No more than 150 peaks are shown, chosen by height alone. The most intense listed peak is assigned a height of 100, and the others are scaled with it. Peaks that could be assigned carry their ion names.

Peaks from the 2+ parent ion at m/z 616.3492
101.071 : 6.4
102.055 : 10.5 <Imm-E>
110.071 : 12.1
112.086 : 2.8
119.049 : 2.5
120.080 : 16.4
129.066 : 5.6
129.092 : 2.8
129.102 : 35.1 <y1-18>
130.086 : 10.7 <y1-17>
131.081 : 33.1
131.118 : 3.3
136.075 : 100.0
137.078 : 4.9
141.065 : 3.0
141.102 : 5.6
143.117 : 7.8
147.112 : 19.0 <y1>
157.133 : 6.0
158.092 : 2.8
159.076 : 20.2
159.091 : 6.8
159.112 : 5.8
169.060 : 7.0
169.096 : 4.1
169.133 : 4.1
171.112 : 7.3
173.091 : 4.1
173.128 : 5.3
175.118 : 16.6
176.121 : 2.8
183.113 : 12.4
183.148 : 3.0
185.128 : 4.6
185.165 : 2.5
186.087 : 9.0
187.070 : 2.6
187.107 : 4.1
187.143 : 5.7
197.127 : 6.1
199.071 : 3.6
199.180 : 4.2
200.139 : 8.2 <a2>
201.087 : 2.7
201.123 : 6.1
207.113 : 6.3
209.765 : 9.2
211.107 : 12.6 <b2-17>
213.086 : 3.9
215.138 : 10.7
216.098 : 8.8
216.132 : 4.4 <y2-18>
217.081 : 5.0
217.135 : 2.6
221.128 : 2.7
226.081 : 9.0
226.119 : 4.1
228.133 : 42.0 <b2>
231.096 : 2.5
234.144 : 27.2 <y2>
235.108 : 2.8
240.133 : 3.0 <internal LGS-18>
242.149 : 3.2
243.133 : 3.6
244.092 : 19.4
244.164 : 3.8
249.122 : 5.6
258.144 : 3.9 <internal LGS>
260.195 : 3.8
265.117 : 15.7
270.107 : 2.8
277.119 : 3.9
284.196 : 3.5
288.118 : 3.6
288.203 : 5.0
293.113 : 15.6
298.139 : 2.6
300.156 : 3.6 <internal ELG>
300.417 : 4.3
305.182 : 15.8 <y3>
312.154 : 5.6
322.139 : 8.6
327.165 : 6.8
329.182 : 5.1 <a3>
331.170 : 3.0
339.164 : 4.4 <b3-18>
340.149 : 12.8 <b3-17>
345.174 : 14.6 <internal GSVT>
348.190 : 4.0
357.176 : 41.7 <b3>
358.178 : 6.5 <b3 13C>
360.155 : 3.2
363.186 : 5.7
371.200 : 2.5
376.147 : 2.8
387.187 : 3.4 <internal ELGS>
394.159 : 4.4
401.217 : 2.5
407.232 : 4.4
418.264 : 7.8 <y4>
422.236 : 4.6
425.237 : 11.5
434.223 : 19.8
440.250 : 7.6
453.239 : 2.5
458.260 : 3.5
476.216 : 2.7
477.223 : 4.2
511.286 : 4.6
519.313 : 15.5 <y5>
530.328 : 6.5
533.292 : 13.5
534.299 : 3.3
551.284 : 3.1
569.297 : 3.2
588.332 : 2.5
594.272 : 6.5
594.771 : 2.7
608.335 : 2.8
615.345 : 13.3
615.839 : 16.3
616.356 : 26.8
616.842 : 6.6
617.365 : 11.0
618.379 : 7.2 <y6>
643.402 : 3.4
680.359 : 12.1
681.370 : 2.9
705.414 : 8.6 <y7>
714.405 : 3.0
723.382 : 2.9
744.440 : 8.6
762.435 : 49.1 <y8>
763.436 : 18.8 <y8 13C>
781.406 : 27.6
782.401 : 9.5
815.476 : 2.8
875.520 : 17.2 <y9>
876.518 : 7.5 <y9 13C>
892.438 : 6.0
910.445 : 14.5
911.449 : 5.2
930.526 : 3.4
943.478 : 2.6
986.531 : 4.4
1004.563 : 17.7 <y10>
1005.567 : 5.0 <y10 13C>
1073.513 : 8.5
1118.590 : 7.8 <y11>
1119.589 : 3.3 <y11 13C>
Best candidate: INELGSVTIASK [confident]
Monoisotopic mass: 1230.6820 Da
Mass error: +1.5 ppm
Explained intensity: 34%
Cleavages seen: 11 of 11
Measured neutral mass: 1230.684 Da
Residues the ladder does not order: none

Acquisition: Protease for the digest: trypsin. The peptides were measured on Q Exactive HF.